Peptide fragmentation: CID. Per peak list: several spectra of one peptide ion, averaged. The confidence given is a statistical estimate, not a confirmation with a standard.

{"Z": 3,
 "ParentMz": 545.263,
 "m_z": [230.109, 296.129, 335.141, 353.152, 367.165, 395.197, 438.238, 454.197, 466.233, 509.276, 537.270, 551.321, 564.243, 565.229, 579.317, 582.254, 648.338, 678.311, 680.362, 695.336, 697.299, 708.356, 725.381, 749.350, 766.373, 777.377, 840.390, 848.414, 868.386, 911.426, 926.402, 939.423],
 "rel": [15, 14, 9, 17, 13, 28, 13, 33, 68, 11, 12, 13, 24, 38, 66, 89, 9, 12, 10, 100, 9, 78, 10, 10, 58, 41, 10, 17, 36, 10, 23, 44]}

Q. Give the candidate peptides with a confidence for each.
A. ASHVALEC[+57.0215]ALQSHPN
Confidence: high
Other possibilities: nothing close

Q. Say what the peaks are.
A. 230.109 y2, 367.165 y3, 454.197 y4, 582.254 y5, 695.336 y6, 766.373 y7, 926.402 y8, 296.129 b3, 395.197 b4, 466.233 b5, 579.317 b6, 708.356 b7, 868.386 b8, 939.423 b9, 564.243 y5-H2O, 565.229 y5-NH3, 678.311 y6-NH3, 749.350 y7-NH3, 438.238 a5, 551.321 a6, 680.362 a7, 840.390 a8, 911.426 a9, 335.141 internal QSH-H2O, 353.152 internal QSH

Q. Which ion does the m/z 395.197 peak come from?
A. The ion b4 gives the peak at m/z 395.197; it corresponds to the first 4 residues (ASHV), charge 1+.

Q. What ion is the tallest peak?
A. m/z: 695.336 | Ion: y6 | Description: the last 6 residues (LQSHPN), charge 1+

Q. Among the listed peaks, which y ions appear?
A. y2, y3, y4, y5, y6, y7 and y8.